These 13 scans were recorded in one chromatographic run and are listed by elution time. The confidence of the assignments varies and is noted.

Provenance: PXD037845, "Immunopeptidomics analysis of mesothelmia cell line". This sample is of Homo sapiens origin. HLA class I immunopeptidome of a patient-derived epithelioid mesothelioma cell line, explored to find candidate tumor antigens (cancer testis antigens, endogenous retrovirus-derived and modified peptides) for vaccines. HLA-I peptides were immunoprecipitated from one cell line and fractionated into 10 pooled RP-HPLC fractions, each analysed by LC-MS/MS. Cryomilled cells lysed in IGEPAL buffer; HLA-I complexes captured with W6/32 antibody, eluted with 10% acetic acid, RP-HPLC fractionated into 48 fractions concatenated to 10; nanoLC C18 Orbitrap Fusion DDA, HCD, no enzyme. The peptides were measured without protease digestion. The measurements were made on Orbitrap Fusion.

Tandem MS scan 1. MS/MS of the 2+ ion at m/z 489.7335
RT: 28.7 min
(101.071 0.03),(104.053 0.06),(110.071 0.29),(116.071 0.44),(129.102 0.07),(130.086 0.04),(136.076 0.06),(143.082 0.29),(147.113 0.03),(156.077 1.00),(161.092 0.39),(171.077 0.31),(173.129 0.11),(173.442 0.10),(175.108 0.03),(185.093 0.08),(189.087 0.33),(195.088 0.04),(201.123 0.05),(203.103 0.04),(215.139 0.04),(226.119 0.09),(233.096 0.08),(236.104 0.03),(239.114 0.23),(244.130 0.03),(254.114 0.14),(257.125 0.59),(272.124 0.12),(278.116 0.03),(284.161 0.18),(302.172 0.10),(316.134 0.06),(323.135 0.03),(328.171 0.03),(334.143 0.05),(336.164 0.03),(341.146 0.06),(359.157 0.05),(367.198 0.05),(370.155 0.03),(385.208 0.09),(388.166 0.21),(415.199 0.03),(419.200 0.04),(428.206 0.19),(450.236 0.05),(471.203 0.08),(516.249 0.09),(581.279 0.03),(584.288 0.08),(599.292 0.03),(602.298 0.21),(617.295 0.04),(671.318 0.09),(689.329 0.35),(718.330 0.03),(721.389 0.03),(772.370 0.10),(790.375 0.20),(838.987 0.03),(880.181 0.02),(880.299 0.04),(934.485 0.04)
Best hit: STTSLTMTH - 0.98
Monoisotopic mass: 977.4488 Da | Bond coverage: 6 of 8
Fragment annotation: 156.08 -> y1, 257.13 -> y2, 388.17 -> y3, 602.30 -> y5, 689.33 -> y6, 790.38 -> y7, 189.09 -> b2, 239.11 -> y2-H2O, 370.16 -> y3-H2O, 471.20 -> y4-H2O, 236.10 -> y4-H2O²⁺, 584.29 -> y5-H2O, 671.32 -> y6-H2O, 336.16 -> y6-H2O²⁺, 772.37 -> y7-H2O, 171.08 -> b2-H2O, 272.12 -> b3-H2O, 359.16 -> b4-H2O, 161.09 -> a2, 173.13 -> int SL-CO, 175.11 -> int TT-CO, 185.09 -> int TT-H2O, 201.12 -> int SL, 203.10 -> int TT, 215.14 -> int LT, 233.10 -> int TM, 284.16 -> int TSL-H2O, 302.17 -> int TSL, 316.13 -> int TMT-H2O, 334.14 -> int TMT, 104.05 -> M immonium, 110.07 -> H immonium

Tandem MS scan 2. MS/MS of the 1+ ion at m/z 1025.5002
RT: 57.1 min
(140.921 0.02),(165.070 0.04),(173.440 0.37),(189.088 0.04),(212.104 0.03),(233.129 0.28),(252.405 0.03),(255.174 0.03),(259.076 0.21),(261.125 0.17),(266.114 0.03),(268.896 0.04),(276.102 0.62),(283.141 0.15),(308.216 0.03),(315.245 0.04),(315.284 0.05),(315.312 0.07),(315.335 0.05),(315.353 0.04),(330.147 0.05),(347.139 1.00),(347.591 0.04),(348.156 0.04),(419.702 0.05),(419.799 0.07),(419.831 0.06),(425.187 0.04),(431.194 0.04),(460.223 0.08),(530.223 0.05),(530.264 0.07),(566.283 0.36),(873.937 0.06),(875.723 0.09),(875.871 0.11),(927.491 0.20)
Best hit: M[+15.9949]QALPYSTV - 0.70; else none of these - 0.30
Fragment annotation: 566.28 -> y5, 276.10 -> b2, 347.14 -> b3, 460.22 -> b4, 212.10 -> b2-CH4SO, 283.14 -> b3-CH4SO, 189.09 -> int ST, 233.13 -> int PY-CO, 261.13 -> int PY, 330.15 -> int PYS-H2O, 348.16 -> int PYS

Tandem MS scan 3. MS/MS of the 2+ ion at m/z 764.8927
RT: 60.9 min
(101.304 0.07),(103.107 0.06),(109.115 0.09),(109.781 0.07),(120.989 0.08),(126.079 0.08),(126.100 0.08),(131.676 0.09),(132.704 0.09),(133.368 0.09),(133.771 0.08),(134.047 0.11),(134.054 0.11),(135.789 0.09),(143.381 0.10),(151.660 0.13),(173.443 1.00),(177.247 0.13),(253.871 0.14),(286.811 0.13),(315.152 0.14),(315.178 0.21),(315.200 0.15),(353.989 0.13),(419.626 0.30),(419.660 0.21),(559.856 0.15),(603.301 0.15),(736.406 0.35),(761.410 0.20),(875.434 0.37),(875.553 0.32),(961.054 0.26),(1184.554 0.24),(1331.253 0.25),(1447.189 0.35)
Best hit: not identified

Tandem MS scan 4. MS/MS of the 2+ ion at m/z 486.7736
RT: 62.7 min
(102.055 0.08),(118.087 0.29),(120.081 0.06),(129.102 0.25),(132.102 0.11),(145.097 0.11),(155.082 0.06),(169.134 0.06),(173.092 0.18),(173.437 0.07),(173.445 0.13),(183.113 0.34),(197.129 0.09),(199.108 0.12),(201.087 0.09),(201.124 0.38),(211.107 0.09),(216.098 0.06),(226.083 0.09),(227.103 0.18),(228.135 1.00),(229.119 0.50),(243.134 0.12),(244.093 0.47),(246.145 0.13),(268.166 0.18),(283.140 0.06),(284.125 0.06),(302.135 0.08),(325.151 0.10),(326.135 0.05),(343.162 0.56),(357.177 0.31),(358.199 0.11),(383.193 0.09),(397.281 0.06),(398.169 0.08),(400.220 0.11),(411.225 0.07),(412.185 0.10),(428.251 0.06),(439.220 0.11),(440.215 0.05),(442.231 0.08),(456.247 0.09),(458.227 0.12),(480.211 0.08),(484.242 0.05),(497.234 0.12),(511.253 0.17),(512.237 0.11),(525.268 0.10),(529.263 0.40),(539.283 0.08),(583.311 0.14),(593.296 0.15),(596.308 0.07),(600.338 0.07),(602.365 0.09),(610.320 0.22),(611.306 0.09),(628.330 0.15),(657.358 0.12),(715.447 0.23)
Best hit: no peptide assigned

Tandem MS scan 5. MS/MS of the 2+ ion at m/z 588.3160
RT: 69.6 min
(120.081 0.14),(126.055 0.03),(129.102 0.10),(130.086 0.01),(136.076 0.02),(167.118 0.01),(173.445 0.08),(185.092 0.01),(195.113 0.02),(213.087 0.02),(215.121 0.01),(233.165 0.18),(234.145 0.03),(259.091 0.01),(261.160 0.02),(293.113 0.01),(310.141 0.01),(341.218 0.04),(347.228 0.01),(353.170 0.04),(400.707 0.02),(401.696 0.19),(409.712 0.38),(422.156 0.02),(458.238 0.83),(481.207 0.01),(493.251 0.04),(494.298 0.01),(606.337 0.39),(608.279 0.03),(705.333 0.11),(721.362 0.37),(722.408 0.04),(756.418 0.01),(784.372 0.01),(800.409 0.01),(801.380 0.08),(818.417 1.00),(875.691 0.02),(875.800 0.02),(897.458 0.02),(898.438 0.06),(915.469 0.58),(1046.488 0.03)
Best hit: no peptide assigned

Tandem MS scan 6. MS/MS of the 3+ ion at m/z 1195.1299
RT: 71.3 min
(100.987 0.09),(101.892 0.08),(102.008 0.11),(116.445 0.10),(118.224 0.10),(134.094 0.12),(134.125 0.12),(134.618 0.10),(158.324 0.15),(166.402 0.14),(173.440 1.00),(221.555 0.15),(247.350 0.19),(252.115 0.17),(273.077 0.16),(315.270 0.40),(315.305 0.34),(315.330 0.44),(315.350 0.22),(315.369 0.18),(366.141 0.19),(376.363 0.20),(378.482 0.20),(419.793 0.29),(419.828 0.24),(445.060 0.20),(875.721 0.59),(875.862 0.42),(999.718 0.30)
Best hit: unassigned

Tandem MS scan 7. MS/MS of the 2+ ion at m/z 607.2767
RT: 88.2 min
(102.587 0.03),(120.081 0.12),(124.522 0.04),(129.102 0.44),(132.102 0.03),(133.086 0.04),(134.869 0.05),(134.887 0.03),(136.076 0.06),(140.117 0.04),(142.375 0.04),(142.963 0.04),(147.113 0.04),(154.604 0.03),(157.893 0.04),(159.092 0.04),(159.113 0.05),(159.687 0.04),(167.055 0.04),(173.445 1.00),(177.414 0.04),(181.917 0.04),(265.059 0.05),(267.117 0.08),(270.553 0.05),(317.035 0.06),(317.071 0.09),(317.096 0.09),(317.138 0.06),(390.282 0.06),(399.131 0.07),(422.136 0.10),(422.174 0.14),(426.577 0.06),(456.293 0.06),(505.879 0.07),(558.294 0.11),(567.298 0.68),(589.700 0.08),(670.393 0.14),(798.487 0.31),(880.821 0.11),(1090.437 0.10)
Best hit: unidentified

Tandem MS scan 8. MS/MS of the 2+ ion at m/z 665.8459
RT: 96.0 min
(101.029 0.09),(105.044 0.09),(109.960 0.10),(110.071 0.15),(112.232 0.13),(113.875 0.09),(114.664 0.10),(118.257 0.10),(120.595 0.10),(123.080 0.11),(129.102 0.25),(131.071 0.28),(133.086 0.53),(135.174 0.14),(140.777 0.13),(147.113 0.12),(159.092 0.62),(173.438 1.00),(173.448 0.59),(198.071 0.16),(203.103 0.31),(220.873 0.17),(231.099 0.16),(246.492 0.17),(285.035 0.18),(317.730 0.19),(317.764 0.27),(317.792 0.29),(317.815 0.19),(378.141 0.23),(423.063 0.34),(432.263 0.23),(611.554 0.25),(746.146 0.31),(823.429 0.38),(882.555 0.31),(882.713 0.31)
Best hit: no reliable match

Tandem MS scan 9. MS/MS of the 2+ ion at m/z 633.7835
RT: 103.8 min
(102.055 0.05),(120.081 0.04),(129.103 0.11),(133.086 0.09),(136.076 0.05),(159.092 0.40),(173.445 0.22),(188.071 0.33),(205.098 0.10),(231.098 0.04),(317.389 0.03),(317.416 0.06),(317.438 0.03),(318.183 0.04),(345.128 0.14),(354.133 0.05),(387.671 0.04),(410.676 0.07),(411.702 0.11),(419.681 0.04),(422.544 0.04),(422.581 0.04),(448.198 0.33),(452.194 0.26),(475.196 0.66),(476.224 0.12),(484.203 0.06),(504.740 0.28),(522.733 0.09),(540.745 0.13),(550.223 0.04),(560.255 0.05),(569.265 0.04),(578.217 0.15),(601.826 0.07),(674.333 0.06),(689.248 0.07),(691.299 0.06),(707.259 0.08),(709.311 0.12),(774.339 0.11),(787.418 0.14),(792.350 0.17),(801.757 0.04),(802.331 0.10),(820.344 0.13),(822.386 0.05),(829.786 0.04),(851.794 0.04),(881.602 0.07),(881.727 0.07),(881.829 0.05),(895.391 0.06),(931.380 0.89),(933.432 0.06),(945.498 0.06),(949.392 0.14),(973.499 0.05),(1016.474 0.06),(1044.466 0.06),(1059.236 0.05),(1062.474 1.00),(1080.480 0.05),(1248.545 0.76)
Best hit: unidentified

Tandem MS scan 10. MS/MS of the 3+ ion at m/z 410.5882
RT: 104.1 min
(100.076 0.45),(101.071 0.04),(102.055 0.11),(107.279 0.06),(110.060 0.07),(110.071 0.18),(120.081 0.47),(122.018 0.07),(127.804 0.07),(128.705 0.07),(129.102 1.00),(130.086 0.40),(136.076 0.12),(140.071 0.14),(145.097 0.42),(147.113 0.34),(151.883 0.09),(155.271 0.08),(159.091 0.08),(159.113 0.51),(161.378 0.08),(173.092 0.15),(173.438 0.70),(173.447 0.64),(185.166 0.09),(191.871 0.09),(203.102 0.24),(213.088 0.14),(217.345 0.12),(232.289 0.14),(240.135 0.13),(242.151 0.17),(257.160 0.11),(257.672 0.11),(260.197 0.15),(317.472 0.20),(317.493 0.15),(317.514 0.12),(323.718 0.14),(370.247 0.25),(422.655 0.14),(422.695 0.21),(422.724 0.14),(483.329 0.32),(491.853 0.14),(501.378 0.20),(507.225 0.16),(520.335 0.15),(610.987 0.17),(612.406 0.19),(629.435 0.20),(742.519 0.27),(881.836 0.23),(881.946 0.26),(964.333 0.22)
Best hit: not identified

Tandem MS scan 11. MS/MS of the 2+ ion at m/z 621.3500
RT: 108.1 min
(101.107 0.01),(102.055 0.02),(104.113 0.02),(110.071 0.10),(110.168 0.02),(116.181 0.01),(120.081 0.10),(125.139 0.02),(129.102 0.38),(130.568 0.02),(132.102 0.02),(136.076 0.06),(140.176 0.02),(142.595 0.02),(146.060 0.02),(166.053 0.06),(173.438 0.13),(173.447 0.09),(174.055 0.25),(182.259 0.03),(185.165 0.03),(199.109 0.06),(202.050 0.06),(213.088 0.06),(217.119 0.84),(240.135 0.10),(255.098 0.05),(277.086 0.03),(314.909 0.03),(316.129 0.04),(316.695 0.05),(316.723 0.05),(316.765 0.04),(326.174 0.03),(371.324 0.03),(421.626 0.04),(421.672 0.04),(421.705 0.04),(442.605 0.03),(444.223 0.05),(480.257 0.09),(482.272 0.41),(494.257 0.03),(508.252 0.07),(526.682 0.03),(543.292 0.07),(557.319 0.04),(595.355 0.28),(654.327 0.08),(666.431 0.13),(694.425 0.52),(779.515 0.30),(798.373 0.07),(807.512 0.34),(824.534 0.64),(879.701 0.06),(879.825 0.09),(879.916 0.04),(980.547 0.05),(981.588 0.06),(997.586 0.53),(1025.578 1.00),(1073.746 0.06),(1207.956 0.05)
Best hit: unassigned

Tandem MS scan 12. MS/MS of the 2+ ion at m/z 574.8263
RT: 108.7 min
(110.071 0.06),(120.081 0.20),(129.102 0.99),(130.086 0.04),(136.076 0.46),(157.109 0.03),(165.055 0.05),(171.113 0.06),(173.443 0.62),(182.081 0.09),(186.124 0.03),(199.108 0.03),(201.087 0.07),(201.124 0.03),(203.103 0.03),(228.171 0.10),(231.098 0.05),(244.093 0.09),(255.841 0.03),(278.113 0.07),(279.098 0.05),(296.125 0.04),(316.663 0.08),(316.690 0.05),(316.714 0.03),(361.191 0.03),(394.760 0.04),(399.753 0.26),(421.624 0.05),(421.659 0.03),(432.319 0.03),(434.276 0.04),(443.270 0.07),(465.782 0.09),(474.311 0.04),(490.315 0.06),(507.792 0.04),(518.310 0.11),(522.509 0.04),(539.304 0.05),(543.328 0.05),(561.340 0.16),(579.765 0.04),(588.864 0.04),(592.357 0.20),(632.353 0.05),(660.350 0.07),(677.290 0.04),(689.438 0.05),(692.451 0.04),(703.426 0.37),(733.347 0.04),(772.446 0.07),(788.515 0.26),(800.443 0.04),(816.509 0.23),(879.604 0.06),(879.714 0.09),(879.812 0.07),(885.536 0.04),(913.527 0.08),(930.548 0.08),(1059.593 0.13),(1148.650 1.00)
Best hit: RTFLGKLNEA - 0.80; else none of these - 0.20
Fragment annotation: 518.31 -> b4, 703.43 -> b6, 816.51 -> b7, 930.55 -> b8, 465.78 -> b8²⁺, 1059.59 -> b9, 201.09 -> y2-H2O, 399.75 -> b7-H2O²⁺, 913.53 -> b8-NH3, 490.32 -> a4, 788.52 -> a7, 1148.65 -> p, 120.08 -> F immonium

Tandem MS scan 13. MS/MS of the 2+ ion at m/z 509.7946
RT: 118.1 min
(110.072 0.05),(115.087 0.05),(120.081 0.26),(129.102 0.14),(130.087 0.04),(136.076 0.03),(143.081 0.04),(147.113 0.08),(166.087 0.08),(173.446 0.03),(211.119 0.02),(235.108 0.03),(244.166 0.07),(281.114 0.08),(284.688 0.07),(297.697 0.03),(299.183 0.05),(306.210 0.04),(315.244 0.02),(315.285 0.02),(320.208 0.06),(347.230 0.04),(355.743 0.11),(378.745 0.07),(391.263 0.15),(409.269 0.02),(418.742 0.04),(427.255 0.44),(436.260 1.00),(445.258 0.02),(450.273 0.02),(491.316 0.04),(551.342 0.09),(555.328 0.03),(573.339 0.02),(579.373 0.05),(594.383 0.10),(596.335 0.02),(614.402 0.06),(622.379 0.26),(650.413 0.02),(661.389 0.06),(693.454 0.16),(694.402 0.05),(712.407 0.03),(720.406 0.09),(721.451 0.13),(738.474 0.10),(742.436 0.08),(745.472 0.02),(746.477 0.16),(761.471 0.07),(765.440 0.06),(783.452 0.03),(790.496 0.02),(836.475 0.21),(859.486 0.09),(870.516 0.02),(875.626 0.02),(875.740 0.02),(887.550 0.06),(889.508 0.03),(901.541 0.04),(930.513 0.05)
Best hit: AARLRAVDF - 0.95
Monoisotopic mass: 1017.5720 Da | Bond coverage: 6 of 8
Fragment annotation: 166.09 -> y1, 281.11 -> y2, 720.41 -> y6, 143.08 -> b2, 299.18 -> b3, 284.69 -> b5²⁺, 320.21 -> b6²⁺, 738.47 -> b7, 427.26 -> b8²⁺, 859.49 -> y7-NH3, 930.51 -> y8-NH3, 551.34 -> b5-NH3, 622.38 -> b6-NH3, 721.45 -> b7-NH3, 836.48 -> b8-NH3, 418.74 -> b8-NH3²⁺, 115.09 -> a2, 120.08 -> F immonium